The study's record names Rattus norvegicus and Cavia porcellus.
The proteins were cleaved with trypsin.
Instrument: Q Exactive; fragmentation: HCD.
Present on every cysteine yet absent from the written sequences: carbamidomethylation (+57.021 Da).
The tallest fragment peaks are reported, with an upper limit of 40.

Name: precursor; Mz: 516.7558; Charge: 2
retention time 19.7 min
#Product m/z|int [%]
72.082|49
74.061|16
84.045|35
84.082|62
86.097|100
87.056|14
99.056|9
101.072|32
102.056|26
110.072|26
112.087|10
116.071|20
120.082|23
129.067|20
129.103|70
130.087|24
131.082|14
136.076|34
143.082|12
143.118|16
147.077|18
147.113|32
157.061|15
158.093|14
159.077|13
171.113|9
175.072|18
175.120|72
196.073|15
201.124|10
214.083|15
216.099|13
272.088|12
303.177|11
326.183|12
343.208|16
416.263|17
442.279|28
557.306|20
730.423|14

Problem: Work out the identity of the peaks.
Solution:
y1	175.120
y3	343.208
y4	442.279
y5	557.306
b2	175.072
y1-NH3	158.093
y3-NH3	326.183
b2-H2O	157.061
b3-H2O	272.088
a2	147.077
imm. V	72.082
imm. R-NH3	112.087

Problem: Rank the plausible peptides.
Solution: {"SSDSVDVPAR": "99%"}

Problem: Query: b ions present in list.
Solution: b2.

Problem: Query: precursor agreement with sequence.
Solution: The calculated m/z equals 516.7515; accordingly, the error equals +8.4 ppm.

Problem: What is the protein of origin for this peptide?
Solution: Collagen type VI alpha 3 chain (COL6A3, A0A286XZP1, Cavia porcellus), residues 318 to 327.